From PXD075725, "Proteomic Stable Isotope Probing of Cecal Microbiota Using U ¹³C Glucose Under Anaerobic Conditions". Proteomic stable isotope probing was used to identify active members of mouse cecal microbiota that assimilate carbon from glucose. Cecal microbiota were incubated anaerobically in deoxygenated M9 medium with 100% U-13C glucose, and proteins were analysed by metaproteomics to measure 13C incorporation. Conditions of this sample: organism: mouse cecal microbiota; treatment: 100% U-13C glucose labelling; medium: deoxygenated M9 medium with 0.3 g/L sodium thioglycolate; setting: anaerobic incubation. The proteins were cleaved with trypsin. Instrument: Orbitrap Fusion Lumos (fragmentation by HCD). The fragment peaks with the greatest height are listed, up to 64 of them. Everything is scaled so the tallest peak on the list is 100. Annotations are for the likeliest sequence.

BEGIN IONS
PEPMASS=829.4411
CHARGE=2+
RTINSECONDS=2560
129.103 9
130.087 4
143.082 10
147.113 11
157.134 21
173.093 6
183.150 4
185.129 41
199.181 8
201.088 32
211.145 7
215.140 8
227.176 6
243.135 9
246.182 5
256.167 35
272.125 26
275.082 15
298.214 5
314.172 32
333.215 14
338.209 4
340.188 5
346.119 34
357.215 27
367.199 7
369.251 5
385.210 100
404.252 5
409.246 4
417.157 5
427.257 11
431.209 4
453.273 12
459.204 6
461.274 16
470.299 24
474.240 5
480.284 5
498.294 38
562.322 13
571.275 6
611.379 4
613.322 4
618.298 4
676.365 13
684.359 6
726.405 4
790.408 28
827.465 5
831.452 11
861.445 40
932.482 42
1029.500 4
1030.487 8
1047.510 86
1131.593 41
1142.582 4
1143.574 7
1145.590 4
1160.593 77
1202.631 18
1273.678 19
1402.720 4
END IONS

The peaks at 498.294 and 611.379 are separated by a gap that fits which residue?
The observed gap, 113.085, agrees with the residue mass of leucine or isoleucine (L/I), 113.084.

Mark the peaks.
- y1 +K, 147.113
- y2 +V, 246.182
- y3 +S, 333.215
- y4 +A, 404.252
- y5 +G, 461.274
- y6 +T, 562.322
- y7 +N, 676.365
- y8 +N, 790.408
- y9 +A, 861.445
- y10 +A, 932.482
- y11 +D, 1047.510
- y12 +I, 1160.593
- y13 +I, 1273.678
- y14 +E, 1402.720
- b2 +LA, 185.129
- b3 +A, 256.167
- b4 +E, 385.210
- b5 +I, 498.294
- b6 +I, 611.379
- b7 +D, 726.405
- y1-H2O, 129.103
- y1-NH3, 130.087
- y11-H2O, 1029.500
- y11-NH3, 1030.487
- y12-H2O, 1142.582
- y12-NH3, 1143.574
- b4-H2O, 367.199
- b5-H2O, 480.284
- a2, 157.134
- a4, 357.215
- a5, 470.299
- int(AA), 143.082
- int(AE-CO), 173.093
- int(II-CO), 199.181
- int(AE), 201.088
- int(EI-CO), 215.140
- int(II), 227.176
- int(EI), 243.135
- int(AAE), 272.125
- int(AEI), 314.172
- int(AEII), 427.257

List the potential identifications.
LAAEIIDAANNTGASVK, 99%

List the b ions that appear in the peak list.
b2, b3, b4, b5, b6 and b7.